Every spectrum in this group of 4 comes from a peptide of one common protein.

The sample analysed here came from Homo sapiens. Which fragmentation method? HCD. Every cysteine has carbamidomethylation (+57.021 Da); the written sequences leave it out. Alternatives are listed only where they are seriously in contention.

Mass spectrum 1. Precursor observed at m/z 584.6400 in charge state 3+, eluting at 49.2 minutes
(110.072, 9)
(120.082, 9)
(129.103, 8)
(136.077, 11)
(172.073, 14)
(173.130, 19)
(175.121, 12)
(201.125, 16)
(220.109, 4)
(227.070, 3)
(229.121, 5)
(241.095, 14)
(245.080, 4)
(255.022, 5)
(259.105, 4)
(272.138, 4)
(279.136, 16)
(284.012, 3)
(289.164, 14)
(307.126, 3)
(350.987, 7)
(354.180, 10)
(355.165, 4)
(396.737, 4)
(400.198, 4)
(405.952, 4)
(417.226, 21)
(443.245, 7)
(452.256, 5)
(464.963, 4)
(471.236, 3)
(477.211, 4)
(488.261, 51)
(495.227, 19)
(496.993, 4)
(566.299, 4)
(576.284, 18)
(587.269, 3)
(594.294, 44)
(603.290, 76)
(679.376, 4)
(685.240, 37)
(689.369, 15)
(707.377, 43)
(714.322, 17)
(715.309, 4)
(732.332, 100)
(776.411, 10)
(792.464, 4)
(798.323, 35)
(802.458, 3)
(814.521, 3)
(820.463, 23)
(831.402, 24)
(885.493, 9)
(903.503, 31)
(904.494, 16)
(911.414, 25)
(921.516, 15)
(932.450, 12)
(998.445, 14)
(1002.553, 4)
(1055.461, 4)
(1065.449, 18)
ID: EDLHVLITVEDAQNR
ID confidence: near certain
Peaks accounted for: 110.072 = imm. H, 173.130 = internal TV-CO, 175.121 = y1, 201.125 = internal TV, 227.070 = b2-H2O, 229.121 = internal DL, 245.080 = b2, 272.138 = y2-NH3, 289.164 = y2, 400.198 = y3-NH3, 417.226 = y3, 452.256 = b8-H2O++, 471.236 = y4-NH3, 477.211 = b4-H2O, 488.261 = y4, 495.227 = b4, 566.299 = a5, 576.284 = b5-H2O, 594.294 = b5, 603.290 = y5, 689.369 = b6-H2O, 707.377 = b6, 714.322 = y6-H2O, 715.309 = y6-NH3, 732.332 = y6, 792.464 = a7, 802.458 = b7-H2O, 820.463 = b7, 831.402 = y7, 903.503 = b8-H2O, 921.516 = b8, 932.450 = y8

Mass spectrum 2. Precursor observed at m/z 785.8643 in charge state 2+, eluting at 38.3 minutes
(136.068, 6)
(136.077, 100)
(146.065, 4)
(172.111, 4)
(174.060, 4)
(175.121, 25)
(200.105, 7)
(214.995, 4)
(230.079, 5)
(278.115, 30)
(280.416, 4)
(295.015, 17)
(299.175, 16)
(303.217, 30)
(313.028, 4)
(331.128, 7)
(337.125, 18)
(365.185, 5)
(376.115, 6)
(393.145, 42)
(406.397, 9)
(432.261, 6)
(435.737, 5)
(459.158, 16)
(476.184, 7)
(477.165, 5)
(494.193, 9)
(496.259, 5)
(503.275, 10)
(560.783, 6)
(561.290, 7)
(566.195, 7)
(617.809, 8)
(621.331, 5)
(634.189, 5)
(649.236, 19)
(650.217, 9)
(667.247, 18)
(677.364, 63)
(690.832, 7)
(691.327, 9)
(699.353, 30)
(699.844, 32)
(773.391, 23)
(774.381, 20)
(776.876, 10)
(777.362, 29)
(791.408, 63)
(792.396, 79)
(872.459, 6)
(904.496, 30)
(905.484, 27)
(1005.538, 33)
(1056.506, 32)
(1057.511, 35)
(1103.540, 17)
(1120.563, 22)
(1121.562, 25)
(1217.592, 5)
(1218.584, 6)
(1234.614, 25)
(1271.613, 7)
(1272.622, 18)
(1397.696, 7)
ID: [+42.0106]-MYNDTLNGSTEKR
ID confidence: very likely
Peaks accounted for: 136.077 = imm. Y, 146.065 = a1, 174.060 = b1, 175.121 = y1, 230.079 = internal ND, 278.115 = internal YN, 303.217 = y2, 331.128 = internal NDT, 337.125 = b2, 393.145 = internal YND, 432.261 = y3, 494.193 = internal YNDT, 503.275 = y9++, 560.783 = y10++, 561.290 = y10++ M+1, 566.195 = b4, 617.809 = y11++, 649.236 = b5-H2O, 650.217 = b5-NH3, 667.247 = b5, 677.364 = y6, 690.832 = y12-NH3++, 773.391 = y7-H2O, 774.381 = y7-NH3, 777.362 = precursor-NH3++, 791.408 = y7, 904.496 = y8, 1005.538 = y9, 1103.540 = y10-NH3, 1120.563 = y10, 1121.562 = y10 M+1, 1217.592 = y11-NH3, 1234.614 = y11

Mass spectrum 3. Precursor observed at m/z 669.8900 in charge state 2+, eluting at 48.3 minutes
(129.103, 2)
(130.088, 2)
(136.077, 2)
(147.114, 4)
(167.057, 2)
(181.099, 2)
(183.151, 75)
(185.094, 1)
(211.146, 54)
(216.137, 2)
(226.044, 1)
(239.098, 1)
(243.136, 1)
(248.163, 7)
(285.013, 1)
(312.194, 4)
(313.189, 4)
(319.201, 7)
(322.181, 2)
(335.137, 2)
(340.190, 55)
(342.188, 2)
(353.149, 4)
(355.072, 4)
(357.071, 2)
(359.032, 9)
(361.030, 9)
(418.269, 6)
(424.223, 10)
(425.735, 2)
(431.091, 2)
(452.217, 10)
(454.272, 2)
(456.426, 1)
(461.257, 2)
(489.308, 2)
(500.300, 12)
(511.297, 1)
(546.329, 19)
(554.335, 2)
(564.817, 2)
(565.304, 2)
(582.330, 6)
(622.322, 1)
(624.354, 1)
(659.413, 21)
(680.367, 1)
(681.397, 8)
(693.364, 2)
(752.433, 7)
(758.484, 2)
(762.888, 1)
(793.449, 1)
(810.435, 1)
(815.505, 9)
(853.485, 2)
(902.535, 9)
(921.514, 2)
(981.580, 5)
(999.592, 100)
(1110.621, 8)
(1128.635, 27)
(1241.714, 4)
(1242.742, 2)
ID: PIEPSGVLGAVATK
ID confidence: near certain
Peaks accounted for: 129.103 = y1-H2O, 130.088 = y1-NH3, 147.114 = y1, 183.151 = a2, 185.094 = internal PS, 211.146 = b2, 243.136 = internal IE, 248.163 = y2, 312.194 = a3, 319.201 = y3, 322.181 = b3-H2O, 340.190 = b3, 418.269 = y4, 454.272 = internal PSGVL, 489.308 = y5, 500.300 = y11++, 546.329 = y6, 564.817 = y12++, 659.413 = y7, 680.367 = b7, 758.484 = y8, 793.449 = b8, 815.505 = y9, 902.535 = y10, 921.514 = b10, 981.580 = y11-H2O, 999.592 = y11, 1110.621 = y12-H2O, 1128.635 = y12, 1241.714 = y13

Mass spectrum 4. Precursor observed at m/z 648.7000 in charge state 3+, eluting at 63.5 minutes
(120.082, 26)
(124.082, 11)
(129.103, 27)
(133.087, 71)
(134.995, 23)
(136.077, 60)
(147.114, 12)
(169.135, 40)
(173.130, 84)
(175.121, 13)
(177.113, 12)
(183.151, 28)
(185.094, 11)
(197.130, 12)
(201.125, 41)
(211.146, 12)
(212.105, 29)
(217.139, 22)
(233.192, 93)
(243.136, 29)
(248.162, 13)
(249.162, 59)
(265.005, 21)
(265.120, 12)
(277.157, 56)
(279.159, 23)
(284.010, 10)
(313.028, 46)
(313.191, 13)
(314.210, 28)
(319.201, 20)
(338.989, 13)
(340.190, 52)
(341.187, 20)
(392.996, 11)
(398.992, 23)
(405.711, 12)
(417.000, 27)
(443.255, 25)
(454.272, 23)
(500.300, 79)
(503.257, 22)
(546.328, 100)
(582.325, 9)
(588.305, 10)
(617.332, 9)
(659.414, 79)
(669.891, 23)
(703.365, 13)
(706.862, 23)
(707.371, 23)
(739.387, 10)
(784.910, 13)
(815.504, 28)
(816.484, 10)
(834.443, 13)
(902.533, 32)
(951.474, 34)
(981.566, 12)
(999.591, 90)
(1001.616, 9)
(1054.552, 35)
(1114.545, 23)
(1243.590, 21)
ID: SILEYPIEPSGVLGAVATK
ID confidence: near certain
Peaks accounted for: 129.103 = y1-H2O, 136.077 = imm. Y, 147.114 = y1, 173.130 = a2, 201.125 = b2, 248.162 = y2, 314.210 = b3, 319.201 = y3, 340.190 = internal PIE, 341.187 = internal PSGV, 443.255 = b4, 454.272 = internal PSGVL, 500.300 = y11++, 503.257 = internal LEYP, 546.328 = y6, 588.305 = b5-H2O, 659.414 = y7, 669.891 = y14++, 703.365 = b6, 815.504 = y9, 902.533 = y10, 999.591 = y11

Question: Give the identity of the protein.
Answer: KH domain-containing RNA-binding protein QKI (QKI, Q96PU8).

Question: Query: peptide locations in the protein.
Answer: MYNDTLNGSTEKR (56-68), EDLHVLITVEDAQNR (149-163), SILEYPIEPSGVLGAVATK (299-317), PIEPSGVLGAVATK (304-317).

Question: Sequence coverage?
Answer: Out of 341 residues, 47; that is 14%.